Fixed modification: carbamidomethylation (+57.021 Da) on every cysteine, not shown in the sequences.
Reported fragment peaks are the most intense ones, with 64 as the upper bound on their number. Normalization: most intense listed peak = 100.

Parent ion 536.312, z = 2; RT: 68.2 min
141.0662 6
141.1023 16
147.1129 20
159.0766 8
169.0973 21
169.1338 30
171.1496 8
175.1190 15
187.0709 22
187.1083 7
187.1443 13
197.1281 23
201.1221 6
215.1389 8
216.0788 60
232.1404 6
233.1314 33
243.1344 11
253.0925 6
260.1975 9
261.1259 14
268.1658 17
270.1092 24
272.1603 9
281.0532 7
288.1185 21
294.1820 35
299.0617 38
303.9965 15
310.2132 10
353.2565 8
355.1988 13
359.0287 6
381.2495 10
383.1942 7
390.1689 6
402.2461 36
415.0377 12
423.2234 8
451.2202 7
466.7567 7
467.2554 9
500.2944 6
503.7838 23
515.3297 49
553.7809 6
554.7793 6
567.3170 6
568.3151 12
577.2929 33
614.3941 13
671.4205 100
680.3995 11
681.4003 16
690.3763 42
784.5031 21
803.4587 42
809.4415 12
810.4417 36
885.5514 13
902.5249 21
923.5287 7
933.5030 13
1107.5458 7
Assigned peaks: 175.12 = y1, 232.14 = y2, 402.25 = y4, 515.33 = y5, 614.39 = y6, 671.42 = y7, 784.50 = y8, 885.55 = y9, 187.07 = b2, 288.12 = b3, 270.11 = b3-H2O, 383.19 = b4-H2O, 159.08 = a2, 272.16 = internal-TLG
Sequence: GETLGVIGLGR
Match confidence: 99%
Lower-ranked matches: none
Modified residues: none; Chemical formula: C46H82N14O15; Theoretical neutral mass: 1070.6084 Da; Share of listed intensity explained: 30%; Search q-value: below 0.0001; Protein: C-terminal binding protein 1 (CTBP1, A0A3Q1M504); Position in protein: 174-184; Observed mass: 1070.609 Da

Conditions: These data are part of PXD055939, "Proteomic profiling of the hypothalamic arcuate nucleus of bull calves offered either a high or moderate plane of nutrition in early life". The sample under study is from Bos taurus. The study asks how a high versus moderate plane of nutrition from 2 to 12 weeks of age affects the proteome of the hypothalamic arcuate nucleus in dairy bull calves, in the context of earlier reproductive development. Arcuate nucleus tissue was collected at 12 weeks of age from calves in both diet groups and analysed by label-free proteomics, alongside miRNA and mRNA sequencing. Sample conditions: material: hypothalamic arcuate nucleus. The peptides result from digestion with trypsin. Fragmentation: HCD; instrument: Q Exactive HF.